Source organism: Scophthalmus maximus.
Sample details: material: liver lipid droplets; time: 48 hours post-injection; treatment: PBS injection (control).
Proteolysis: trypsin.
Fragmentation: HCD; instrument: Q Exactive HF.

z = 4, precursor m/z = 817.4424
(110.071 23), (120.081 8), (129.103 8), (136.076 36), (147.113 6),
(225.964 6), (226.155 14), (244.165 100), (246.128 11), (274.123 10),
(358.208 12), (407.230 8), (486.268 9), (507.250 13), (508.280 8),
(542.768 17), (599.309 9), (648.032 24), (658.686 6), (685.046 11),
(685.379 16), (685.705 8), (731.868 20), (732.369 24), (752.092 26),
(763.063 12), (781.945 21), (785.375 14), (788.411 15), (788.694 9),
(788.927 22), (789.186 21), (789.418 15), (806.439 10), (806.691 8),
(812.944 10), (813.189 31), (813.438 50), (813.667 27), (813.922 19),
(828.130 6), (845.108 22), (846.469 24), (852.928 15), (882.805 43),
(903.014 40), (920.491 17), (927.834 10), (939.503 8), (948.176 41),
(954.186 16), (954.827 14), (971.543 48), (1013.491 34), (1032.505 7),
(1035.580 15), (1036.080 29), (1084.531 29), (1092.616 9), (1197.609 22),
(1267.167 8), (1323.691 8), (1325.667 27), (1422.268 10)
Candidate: DTLRPSDLDALQHIEIRPTDVFLITYPK
Certainty: 99%
PTMs: none; Molecular formula: C148H236N38O45; Monoisotopic mass: 3265.7347 Da; Precursor mass error: +1.8 ppm; Residues the ladder does not order: D1-R4, P5-D7, L8-D9, I16-R17, P18-D20, V21-F22
Annotated peaks: 110.07: H immonium, 120.08: F immonium, 129.10: y1-H2O, 136.08: Y immonium, 147.11: y1, 226.16: y2-H2O, 244.17: y2, 246.13: y4-NH3^2+, 407.23: y3, 486.27: b4, 507.25: b9^2+, 508.28: y4, 542.77: b10^2+, 599.31: b11^2+, 648.03: y16^3+, 658.69: b17^3+, 731.87: b13^2+, 732.37: b13^2+ M+1, 752.09: y19^3+, 763.06: b20^3+, 781.95: y13^2+, 785.38: b7, 788.41: b14^2+, 812.94: precursor-H2O^4+, 813.19: precursor-NH3^4+, 813.44: precursor-NH3^4+ M+1, 828.13: y21^3+, 845.11: b22^3+, 846.47: y14^2+, 852.93: b15^2+, 882.81: b23^3+, 903.01: y15^2+, 920.49: b24^3+, 927.83: y24^3+, 954.19: b25^3+, 971.54: y16^2+, 1013.49: b9, 1035.58: y17^2+, 1036.08: y17^2+ M+1, 1084.53: b10, 1197.61: b11, 1267.17: b22^2+, 1323.69: b23^2+, 1325.67: b12, 1422.27: b25-NH3^2+